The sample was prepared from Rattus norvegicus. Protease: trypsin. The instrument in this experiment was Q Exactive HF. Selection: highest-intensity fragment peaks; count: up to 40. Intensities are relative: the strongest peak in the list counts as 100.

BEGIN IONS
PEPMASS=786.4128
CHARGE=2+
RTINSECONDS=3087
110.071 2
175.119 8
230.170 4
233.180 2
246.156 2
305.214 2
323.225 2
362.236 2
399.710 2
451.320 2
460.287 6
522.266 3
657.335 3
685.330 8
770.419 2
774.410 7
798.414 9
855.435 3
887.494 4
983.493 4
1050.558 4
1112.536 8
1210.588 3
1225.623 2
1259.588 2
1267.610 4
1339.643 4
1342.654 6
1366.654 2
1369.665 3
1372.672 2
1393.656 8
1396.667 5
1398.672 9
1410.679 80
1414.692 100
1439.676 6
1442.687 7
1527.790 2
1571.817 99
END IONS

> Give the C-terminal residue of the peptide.
Arginine [R].

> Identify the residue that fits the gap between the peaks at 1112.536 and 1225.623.
With a residue mass of 113.084, leucine or isoleucine (L/I) matches the gap of 113.087.

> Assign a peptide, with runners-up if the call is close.
[TMTpro]-GC[Carbamidomethyl]YIGQELTAR
Confidence: very strong

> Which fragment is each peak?
175.119,y1
246.156,y2
460.287,y4
774.410,y7
887.494,y8
1050.558,y9
1210.588,y10
362.236,b1
522.266,b2
685.330,b3
798.414,b4
855.435,b5
983.493,b6
1112.536,b7
1225.623,b8
657.335,a3
770.419,a4
1571.817,prec
305.214,intact tag

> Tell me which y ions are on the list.
y1, y2, y4, y7, y8, y9 and y10.

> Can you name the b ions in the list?
b1, b2, b3, b4, b5, b6, b7 and b8.